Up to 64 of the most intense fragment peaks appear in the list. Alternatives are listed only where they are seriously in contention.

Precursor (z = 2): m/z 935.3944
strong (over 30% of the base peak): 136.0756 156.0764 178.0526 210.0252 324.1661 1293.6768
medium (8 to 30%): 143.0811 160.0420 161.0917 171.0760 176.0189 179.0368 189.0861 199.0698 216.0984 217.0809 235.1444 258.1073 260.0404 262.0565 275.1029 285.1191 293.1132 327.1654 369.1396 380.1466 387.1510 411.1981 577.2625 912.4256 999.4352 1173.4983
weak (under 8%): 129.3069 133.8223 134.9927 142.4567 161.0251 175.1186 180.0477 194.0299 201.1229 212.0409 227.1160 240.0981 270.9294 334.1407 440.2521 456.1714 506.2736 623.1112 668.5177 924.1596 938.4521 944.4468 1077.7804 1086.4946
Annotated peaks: 324.1661 = y3 | 156.0764 = y1 | 136.0756 = immonium Y | 411.1981 = y4 | 189.0861 = b2 | 258.1073 = b3-H2O | 380.1466 = internal SEY | 387.1510 = b4-H2O | 1173.4983 = y11 | 161.0917 = a2 | 912.4256 = y8 | 171.0760 = b2-H2O | 1086.4946 = y10 | 506.2736 = y5-H2O | 227.1160 = y2
Candidates, best first:
#1 STSEYESSSEMQLSPAH 0.99
Error: +0.4 ppm | Explained intensity: 34% | Taxon: Mus musculus | Precursor neutral mass: 1868.774 Da | Specificity: one end was not made by the enzyme

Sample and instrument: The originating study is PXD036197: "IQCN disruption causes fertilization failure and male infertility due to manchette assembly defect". Taxon: Mus musculus. Conditions of this sample: strain: C57BL/6J; material: testis; time: 8 weeks of age; extract: calmodulin immunoprecipitation eluate. Enzyme used for proteolysis: trypsin. Analysis was carried out on Q Exactive HF. Fragment peaks have been charge-reduced to 1+ wherever their charge could be determined.